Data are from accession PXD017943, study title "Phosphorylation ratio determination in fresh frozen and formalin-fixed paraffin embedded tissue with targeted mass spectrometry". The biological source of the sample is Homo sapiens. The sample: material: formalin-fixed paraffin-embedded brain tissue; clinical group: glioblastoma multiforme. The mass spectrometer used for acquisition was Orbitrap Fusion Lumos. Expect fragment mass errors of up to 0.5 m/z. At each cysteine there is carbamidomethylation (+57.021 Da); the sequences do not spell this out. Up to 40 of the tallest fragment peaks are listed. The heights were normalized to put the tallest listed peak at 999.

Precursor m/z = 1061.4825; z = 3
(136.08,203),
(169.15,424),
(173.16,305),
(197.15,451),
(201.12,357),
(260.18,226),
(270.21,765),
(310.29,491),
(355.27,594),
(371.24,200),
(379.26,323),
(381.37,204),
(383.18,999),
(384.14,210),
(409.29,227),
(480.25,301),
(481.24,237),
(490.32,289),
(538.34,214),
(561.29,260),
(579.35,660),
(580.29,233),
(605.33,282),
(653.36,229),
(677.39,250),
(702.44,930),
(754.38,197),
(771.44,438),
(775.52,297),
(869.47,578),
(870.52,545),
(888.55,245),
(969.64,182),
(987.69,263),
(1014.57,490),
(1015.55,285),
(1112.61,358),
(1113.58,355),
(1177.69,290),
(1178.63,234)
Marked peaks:
mz,ion
260.18,y2 +LK
490.32,y4 +TE
605.33,y5 +D
702.44,y6 +P
869.47,y7 +S[+79.9663]
1112.61,y10 +GSV
201.12,b2 +SI
677.39,b6
371.24,y3-18
771.44,y7-98
1014.57,y10-98
1177.69,y11-98
270.21,b3-98
383.18,b4-98
480.25,b5-98
579.35,b6-98
775.52,b8-98
888.55,b9-98
987.69,b10-98
754.38,b15-98^2+
173.16,a2
136.08,Y immonium
384.14,b4-98 isotope
580.29,b6-98 isotope
1178.63,y11-98 isotope
Top hit: SIS[+79.9663]LPVPVLVEDTSSSSEYGSVS[+79.9663]PDTELK
Estimated probability: 0.60
Other possibilities: SISLPVPVLVEDTSS[+79.9663]SSEYGSVS[+79.9663]PDTELK (prob. 0.10); SISLPVPVLVEDTSSSS[+79.9663]EYGSVS[+79.9663]PDTELK (prob. 0.05); SISLPVPVLVEDTSSS[+79.9663]SEYGSVS[+79.9663]PDTELK (prob. 0.05)